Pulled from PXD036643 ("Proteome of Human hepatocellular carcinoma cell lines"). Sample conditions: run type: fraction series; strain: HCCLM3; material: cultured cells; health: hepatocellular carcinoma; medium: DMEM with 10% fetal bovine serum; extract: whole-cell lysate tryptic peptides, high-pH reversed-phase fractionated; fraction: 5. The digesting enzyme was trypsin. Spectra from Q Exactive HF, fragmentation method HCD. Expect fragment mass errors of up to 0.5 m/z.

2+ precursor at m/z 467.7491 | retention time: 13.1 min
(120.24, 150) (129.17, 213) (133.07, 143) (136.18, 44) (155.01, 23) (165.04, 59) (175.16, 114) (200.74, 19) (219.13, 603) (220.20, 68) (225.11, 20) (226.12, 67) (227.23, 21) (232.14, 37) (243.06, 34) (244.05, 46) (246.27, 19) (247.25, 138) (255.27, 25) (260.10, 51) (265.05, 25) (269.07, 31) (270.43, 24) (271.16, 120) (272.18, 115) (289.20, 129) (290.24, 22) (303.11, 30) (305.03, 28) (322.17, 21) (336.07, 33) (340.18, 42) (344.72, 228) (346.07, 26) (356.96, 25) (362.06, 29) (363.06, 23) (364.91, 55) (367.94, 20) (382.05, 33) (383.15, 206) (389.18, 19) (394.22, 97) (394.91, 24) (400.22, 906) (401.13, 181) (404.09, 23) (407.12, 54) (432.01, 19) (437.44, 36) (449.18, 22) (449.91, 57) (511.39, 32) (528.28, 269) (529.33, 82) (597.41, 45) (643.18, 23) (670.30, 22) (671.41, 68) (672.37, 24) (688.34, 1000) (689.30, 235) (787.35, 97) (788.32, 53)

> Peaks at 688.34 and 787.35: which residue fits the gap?
Gap of 99.01 observed, consistent with residue mass 99.07 for valine (V).

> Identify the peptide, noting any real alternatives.
FVC[Carbamidomethyl]KPGAR
Probability: 0.99

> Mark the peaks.
y1+ = 175.16 | a2+ = 219.13 | y2+ = 246.27 | b2+ = 247.25 | y3+ = 303.11 | y6++ = 344.72 | y4-NH3+ = 383.15 | b3-H2O+ = 389.18 | y7++ = 394.22 | y4+ = 400.22 | y4+ isotope = 401.13 | b3+ = 407.12 | y5+ = 528.28 | y5+ isotope = 529.33 | y6-H2O+ = 670.30 | y6+ = 688.34 | y7+ = 787.35 | y7+ isotope = 788.32